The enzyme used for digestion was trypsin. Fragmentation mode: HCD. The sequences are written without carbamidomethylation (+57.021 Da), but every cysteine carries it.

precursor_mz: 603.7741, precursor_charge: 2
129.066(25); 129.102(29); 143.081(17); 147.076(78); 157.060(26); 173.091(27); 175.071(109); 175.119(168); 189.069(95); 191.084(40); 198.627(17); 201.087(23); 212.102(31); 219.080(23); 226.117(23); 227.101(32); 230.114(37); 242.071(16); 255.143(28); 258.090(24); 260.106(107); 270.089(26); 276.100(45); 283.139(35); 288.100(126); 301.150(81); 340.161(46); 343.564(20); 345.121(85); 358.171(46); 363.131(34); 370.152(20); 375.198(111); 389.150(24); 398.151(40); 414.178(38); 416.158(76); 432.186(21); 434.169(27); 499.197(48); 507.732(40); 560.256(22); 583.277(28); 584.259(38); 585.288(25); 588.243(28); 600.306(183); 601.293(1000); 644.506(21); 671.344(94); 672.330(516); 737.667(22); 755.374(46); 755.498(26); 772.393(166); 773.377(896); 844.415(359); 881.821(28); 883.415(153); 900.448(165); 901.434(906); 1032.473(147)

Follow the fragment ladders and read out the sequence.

The precursor at m/z 603.7741 with charge 2+ has a neutral mass of 1205.534 Da.

y ions: C-terminus first, starting mass water plus a proton (19.018):
y1 175.119: +156.101 = R
y3 375.198: +200.079 = a gap that fits A + E (order open)
y5 601.293: +226.095 = a gap that fits E + P (order open)
y6 672.330: +71.037 = A
y7 773.377: +101.047 = T
y8 844.415: +71.038 = A
y9 901.434: +57.019 = G
y10 1032.473: +131.039 = M
Gap from the last y ion to MH+: 174.07 = a mass that would fit S + S

Start at 1.007 (a proton) and follow the b series from the N-terminus:
b2 175.071: +174.064 = a mass that would fit S + S
b4 363.131: +188.060 = a gap that fits G + M, or S + T (order open)
b5 434.169: +71.038 = A

That gives [174.064]MGATA[226.095][200.079]R; these steps do not settle the rest.

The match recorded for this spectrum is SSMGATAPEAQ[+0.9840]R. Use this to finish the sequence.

174.064: SS, 174.064 by calculation
226.095: PE, 226.095 by calculation
200.079: AQ[+0.9840], 200.080 by calculation
The peptide's calculated mass is 1205.535 Da.

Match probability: 0.99
Peaks accounted for: {"601.293": "y5", "901.434": "y9", "773.377": "y7", "672.330": "y6", "844.415": "y8", "175.119": "y1", "1032.473": "y10", "288.100": "b3-H2O", "375.198": "y3", "175.071": "b2", "260.106": "int(MGA)", "189.069": "int(MG)", "345.121": "b4-H2O", "301.150": "int(GATA)", "147.076": "a2", "416.158": "b5-H2O", "358.171": "y3-NH3", "755.374": "y7-H2O", "276.100": "int(SMG)", "191.084": "int(SM-CO)", "507.732": "y10-H2O^2", "230.114": "int(GAT)", "363.131": "b4", "227.101": "int(PE)", "212.102": "int(GAT-H2O)", "583.277": "y5-H2O", "588.243": "b7-H2O", "434.169": "b5", "173.091": "int(AT)", "157.060": "b2-H2O", "129.066": "int(GA)", "258.090": "int(SMG-H2O)", "219.080": "int(SM)", "201.087": "int(EA)", "560.256": "y11^2"}